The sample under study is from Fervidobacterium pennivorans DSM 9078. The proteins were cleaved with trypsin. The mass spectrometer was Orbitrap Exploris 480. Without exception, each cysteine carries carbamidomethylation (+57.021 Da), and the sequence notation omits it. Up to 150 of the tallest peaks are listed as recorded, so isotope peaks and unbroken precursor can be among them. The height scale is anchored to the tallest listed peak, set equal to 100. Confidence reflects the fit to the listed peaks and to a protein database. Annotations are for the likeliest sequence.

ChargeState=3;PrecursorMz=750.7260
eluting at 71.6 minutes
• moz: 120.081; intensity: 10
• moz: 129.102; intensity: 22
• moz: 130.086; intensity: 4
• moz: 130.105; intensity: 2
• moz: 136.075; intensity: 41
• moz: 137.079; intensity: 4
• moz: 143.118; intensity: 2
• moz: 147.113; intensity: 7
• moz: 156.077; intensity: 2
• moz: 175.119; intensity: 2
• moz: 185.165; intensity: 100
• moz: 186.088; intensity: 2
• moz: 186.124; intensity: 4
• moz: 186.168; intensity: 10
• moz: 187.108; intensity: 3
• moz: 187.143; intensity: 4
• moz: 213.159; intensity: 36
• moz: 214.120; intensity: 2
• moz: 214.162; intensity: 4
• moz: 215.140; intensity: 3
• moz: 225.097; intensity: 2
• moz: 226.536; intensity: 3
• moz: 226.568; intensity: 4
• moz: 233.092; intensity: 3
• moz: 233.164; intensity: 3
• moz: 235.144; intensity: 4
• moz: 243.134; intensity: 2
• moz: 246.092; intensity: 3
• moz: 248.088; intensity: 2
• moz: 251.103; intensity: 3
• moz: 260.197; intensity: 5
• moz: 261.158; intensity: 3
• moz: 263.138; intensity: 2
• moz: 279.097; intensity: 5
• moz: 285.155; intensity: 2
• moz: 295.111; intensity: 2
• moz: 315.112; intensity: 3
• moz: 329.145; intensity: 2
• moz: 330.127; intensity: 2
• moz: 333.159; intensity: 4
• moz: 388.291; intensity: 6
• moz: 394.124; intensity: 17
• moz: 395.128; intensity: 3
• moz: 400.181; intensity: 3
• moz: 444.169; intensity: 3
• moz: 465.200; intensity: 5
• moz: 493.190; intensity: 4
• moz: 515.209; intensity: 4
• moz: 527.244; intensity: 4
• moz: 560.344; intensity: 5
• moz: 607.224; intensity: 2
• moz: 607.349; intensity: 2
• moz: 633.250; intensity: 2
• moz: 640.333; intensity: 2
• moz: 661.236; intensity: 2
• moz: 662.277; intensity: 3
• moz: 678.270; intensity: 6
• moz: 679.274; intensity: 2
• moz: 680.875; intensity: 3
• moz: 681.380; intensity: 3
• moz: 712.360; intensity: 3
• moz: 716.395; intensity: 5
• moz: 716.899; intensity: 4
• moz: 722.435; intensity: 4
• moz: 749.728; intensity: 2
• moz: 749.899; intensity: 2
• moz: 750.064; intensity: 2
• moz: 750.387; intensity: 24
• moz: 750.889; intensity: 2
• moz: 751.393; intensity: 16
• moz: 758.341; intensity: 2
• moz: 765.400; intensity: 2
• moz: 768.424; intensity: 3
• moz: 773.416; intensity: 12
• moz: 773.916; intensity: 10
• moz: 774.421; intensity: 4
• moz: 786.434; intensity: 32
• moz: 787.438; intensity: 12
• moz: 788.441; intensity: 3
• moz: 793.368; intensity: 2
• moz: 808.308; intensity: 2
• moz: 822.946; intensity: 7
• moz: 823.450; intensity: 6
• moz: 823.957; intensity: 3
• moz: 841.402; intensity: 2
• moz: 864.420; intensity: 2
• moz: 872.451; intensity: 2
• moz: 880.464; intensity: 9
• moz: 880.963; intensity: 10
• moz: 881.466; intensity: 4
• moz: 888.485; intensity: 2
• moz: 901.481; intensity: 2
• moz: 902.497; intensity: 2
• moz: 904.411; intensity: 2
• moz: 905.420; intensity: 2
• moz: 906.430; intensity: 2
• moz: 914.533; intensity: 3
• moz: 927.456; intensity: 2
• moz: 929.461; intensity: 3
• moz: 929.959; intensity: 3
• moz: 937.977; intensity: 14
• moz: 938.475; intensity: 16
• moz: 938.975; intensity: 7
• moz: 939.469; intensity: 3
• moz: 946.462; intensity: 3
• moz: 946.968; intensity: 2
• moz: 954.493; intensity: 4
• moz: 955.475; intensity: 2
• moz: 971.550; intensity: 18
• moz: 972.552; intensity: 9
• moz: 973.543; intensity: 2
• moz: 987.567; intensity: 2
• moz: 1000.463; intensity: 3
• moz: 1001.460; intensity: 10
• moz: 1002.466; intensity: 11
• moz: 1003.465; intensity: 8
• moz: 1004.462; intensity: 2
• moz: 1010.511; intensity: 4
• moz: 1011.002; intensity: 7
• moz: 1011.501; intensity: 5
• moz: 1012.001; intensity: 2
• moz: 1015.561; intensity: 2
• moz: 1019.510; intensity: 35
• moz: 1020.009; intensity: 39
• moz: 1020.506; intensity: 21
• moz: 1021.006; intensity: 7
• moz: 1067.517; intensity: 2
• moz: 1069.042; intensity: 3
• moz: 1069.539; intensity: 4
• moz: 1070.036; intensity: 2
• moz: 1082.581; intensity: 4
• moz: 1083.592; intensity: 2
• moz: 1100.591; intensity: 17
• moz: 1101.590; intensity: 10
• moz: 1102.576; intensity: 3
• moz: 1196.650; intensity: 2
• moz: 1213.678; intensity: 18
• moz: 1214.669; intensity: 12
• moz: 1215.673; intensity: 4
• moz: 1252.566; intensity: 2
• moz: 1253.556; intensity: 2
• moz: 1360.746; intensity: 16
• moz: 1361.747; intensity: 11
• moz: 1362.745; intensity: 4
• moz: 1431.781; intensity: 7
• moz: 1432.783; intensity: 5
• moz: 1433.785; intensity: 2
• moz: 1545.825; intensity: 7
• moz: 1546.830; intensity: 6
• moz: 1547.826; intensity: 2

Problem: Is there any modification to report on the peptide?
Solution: No, nothing to report.

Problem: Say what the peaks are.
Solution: y_1 +K = 147.11, y_2 +L = 260.20, y_3 +K = 388.29, y_5 +GD = 560.34, y_7 +PE = 786.43, y_8 +K = 914.53, y_9 +G = 971.55, y_10 +E = 1100.59, y_11 +L = 1213.68, y_12 +F = 1360.75, y_12^2+ = 680.88, y_13 +A = 1431.78, y_13^2+ = 716.40, y_14 +N = 1545.83, y_14^2+ = 773.42, y_15^2+ +V = 822.95, y_16^2+ +D = 880.46, y_17^2+ +D = 937.98, y_18^2+ +Y = 1019.51, y_19^2+ +V = 1069.04, b_2 +LV = 213.16, y_1-18 = 129.10, y_1-17 = 130.09, y_7-18 = 768.42, y_10-18 = 1082.58, y_11-17 = 1196.65, y_17-17^2+ = 929.46, y_18-18^2+ = 1010.51, y_18-17^2+ = 1011.00, a_2 = 185.17, int(NA) = 186.09, int(GK) = 186.12, int(VN) = 214.12, int(LE-28) = 215.14, int(FL-28) = 233.16, int(VY-28) = 235.14, int(LE) = 243.13, int(YD-28) = 251.10, int(FL) = 261.16, int(VY) = 263.14, int(YD) = 279.10, int(VNA) = 285.16, int(DVN) = 329.15, int(DDV) = 330.13, int(YDD) = 394.12, int(DVNA) = 400.18, int(DDVN) = 444.17, int(VYDD) = 493.19, int(PEGDK) = 527.24, int(PEGDKL) = 640.33, imm. F = 120.08, imm. Y = 136.08, y_1-18 iso1 = 130.11, imm. Y iso1 = 137.08, a_2 iso1 = 186.17, b_2 iso1 = 214.16, int(YDD) iso1 = 395.13, y_12^2+ iso1 = 681.38, y_13^2+ iso1 = 716.90, y_14^2+ iso1 = 773.92, y_14^2+ iso2 = 774.42, y_7 iso1 = 787.44, y_7 iso2 = 788.44, y_15^2+ iso1 = 823.45, y_15^2+ iso2 = 823.96, y_16^2+ iso1 = 880.96, y_16^2+ iso2 = 881.47, y_17-17^2+ iso1 = 929.96, y_17^2+ iso1 = 938.48, y_17^2+ iso2 = 938.98, y_17^2+ iso3 = 939.47, y_9 iso1 = 972.55, y_18-17^2+ iso1 = 1011.50, y_18-17^2+ iso2 = 1012.00, y_18^2+ iso1 = 1020.01, y_18^2+ iso2 = 1020.51, y_18^2+ iso3 = 1021.01, y_19^2+ iso1 = 1069.54, y_19^2+ iso2 = 1070.04, y_10-18 iso1 = 1083.59, y_10 iso1 = 1101.59, y_12 iso1 = 1361.75, y_12 iso2 = 1362.75, y_13 iso1 = 1432.78, y_13 iso2 = 1433.79, y_14 iso1 = 1546.83, y_14 iso2 = 1547.83

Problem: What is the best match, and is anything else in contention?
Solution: LVYDDVNAFLEGKPEGDKLK
Match probability: 0.99
Could also be: none